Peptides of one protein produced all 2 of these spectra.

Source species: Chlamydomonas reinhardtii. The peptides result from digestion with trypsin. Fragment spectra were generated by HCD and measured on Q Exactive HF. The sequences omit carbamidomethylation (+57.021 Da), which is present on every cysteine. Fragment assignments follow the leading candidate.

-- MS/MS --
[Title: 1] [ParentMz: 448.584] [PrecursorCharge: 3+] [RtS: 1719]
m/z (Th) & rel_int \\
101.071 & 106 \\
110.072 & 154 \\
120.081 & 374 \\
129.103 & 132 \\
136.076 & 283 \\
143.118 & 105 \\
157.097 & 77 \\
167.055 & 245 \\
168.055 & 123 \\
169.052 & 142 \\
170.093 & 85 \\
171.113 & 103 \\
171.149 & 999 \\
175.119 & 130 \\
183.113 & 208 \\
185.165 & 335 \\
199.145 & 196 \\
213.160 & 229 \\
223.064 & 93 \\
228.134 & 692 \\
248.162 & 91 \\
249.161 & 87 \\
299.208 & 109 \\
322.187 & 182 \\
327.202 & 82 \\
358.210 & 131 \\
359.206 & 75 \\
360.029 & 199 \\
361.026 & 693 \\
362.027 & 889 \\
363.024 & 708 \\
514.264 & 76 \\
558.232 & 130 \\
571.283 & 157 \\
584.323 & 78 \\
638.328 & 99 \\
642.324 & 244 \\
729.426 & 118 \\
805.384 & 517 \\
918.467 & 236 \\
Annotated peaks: immonium H at 110.072; y1-H2O at 129.103; immonium Y at 136.076; a2 at 171.149; b2 at 199.145; internal VGA at 228.134; y2 at 248.162; a4 at 299.208; b4 at 327.202; y4 at 514.264; y5 at 571.283; y6 at 642.324; y7 at 805.384; y8 at 918.467
Peptide: VVGAVIYAGHETK
Confidence in the match: 99%

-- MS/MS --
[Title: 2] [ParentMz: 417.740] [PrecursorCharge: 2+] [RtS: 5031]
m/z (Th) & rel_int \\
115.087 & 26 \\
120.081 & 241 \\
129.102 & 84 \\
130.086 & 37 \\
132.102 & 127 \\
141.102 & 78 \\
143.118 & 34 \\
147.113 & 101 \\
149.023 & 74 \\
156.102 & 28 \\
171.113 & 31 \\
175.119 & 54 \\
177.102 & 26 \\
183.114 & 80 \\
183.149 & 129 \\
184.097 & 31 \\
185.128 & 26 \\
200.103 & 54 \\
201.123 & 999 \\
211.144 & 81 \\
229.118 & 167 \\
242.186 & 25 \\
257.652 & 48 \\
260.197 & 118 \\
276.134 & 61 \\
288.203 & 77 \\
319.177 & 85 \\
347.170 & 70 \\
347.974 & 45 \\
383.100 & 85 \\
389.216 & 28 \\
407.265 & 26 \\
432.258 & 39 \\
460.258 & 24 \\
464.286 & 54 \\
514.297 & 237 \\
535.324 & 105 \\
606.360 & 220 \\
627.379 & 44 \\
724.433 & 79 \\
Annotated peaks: immonium F at 120.081; y1-H2O at 129.102; y1-NH3 at 130.086; y1 at 147.113; internal LA at 185.128; internal AAG at 200.103; a2 at 201.123; b2 at 229.118; y2-H2O at 242.186; y2 at 260.197; internal AGF at 276.134; internal AAGF at 347.170; internal AGFL at 389.216; y3 at 407.265; y4 at 464.286; y5 at 535.324; y6 at 606.360
Peptide: DLAAGFLK
Confidence in the match: 99%

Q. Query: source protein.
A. Phospholipid-transporting ATPase (CHLRE_12g536000v5, A0A2K3D560).

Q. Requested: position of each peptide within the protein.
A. VVGAVIYAGHETK (252-264), DLAAGFLK (798-805).

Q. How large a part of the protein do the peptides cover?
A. 21 of 1417 residues (1%).